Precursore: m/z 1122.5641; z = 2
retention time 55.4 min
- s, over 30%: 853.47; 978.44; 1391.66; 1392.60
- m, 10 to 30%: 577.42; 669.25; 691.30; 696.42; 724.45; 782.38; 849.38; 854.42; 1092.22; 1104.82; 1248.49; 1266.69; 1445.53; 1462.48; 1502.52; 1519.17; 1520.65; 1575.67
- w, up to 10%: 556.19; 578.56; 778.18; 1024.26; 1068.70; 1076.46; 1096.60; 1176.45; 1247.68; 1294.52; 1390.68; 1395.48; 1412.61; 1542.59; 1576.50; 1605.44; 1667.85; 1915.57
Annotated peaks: y6 (849.38), y7 (978.44), y11 (1294.52), y12 (1391.66), y13 (1520.65), b4 (724.45), b5 (853.47), b10 (1266.69), b11 (1395.48), b10-H2O (1248.49), y3 or b3 (577.42), a4 or y12(2+) (696.42), y8-NH3 or b8-H2O (1076.46), y14 or b14 (1667.85), b5+i (854.42), y12+i (1392.60)
ID: (+229.16)-VTFFEPGSGDENGTSNK(+229.16)
Certainty: 0.99
Molecular formula: C92[13C]8H152N22[15N]2O34
Explained intensity: 63%
Backbone bonds with an ion: 5 of 16
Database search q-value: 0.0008
From protein: Double-stranded RNA-binding protein Staufen homolog 1 (STAU1, O95793)
Residues: 383-399
Measured neutral mass: 2243.114 Da
Residues whose order the peaks leave open: V1-F4, G7-D10, N12-K17

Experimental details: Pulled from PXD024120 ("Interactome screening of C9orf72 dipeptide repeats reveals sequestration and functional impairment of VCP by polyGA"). The sample was obtained from Homo sapiens. Proteins were cut into peptides with trypsin. MS2 spectra: CID, acquired on Orbitrap Fusion Lumos. Fragment tolerance: 0.5 m/z.